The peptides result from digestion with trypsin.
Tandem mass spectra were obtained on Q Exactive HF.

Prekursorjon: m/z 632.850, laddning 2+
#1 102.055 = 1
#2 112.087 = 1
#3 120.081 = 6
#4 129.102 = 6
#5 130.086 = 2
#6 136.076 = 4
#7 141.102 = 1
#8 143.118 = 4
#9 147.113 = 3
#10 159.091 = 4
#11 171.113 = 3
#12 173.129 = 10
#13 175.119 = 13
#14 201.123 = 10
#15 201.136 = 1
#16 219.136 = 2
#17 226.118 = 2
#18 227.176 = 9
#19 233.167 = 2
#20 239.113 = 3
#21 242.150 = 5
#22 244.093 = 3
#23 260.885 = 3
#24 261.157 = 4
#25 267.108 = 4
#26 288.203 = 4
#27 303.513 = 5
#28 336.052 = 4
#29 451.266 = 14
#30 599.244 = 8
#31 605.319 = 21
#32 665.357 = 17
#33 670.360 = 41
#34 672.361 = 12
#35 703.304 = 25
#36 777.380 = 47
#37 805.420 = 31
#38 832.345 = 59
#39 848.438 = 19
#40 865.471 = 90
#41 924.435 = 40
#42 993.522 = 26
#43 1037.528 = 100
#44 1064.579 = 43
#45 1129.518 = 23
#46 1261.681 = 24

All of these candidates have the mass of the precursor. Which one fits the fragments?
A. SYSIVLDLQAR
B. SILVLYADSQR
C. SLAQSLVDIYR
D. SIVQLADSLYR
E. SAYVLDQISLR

C
How many b and y ions match? 1 for A, 3 for B, 7 for C, 4 for D and 3 for E.

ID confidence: 0.98
Peak identities:
R-NH3 immonium 112.087
Y immonium 136.076
a2 173.129
y1 175.119
b2 201.123
y3 451.266
y5 665.357
y7-NH3 848.438
y7 865.471
y8 993.522
y9 1064.579